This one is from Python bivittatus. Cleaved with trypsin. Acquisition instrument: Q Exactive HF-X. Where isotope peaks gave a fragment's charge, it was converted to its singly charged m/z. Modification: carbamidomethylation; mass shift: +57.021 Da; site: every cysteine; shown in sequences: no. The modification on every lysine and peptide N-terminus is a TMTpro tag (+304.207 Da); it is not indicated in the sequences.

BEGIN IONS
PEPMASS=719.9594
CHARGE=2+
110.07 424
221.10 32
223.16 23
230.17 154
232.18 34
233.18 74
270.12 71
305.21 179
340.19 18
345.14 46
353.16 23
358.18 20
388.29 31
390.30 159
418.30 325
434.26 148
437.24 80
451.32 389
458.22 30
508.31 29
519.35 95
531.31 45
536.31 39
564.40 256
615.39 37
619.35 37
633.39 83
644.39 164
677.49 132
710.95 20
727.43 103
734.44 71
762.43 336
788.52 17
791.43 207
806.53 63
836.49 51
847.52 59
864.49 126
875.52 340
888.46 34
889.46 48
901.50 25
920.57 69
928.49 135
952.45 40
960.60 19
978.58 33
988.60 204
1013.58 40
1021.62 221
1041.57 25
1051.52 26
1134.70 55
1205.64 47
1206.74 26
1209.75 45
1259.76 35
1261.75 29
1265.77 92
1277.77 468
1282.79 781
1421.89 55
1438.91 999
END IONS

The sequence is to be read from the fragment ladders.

Precursor m/z = 719.9594, charge = 2+, neutral mass = 1437.904 Da.

y ladder, read from the C-terminal end, beginning with water plus a proton (19.018):
y1 451.32: +432.30 = K(+304.21)
y2 564.40: +113.08 = L/I
y3 677.49: +113.09 = L/I
y4 806.53: +129.04 = E
y5 920.57: +114.04 = N
y6 1021.62: +101.05 = T
Remaining mass between the last y ion and MH+: 417.29 = L/I with the terminal +304.21

Starting from a proton (1.007), the b series reads from the N-terminus:
b1 418.30: +417.29 = L/I with the terminal +304.21
b2 519.35: +101.05 = T
b3 633.39: +114.04 = N
b4 762.43: +129.04 = E
b5 875.52: +113.09 = L/I
b6 988.60: +113.08 = L/I
Going from the last b ion to the whole peptide (MH+ minus water): 432.30 = K(+304.21)

Sequence matched: ITNEIIK (theoretical mass 1437.905 Da). Note that the steps do not separate L from I.

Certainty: almost certain
Interpreted peaks:
whole tag	305.21
int TNE	345.14
a1	390.30
b1	418.30
y1	451.32
int TNEI	458.22
b2	519.35
y2	564.40
b3	633.39
y3	677.49
p-H2O^2	710.95
a4	734.44
b4	762.43
y4-H2O	788.52
y4	806.53
a5	847.52
b5	875.52
y5	920.57
a6	960.60
b6	988.60
y6	1021.62
p	1438.91